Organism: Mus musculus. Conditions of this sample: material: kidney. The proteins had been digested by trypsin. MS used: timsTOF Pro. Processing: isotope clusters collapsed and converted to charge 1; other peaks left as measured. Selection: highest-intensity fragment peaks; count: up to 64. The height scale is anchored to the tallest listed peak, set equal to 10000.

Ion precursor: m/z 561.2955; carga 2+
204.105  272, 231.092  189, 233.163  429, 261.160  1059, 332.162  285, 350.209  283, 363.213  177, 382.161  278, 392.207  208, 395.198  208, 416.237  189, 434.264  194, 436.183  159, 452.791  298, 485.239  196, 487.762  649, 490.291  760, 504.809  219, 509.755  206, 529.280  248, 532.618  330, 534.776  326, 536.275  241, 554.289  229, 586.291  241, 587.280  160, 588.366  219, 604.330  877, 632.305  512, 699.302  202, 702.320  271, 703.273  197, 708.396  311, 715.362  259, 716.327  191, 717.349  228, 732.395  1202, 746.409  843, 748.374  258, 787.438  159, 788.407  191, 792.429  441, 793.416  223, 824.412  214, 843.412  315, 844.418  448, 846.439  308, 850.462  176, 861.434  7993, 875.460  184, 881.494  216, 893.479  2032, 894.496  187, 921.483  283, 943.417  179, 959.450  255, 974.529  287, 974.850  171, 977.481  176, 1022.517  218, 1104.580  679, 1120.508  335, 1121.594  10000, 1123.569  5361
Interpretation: FIEQNK(hib)EK (likely); FIEQNKEK(hib) (unlikely)
From protein: Structural maintenance of chromosomes protein 4 (Smc4, Q8CG47)
Residues: 380-387
Fragment assignments (best match):
y3 490.291
y4 604.330
y5 732.395
y6 861.434
y7²⁺ 487.762
b2 261.160
b5 632.305
b6 846.439
y5-NH3 715.362
a2 233.163
precursor 1121.594
int(IEQN) 485.239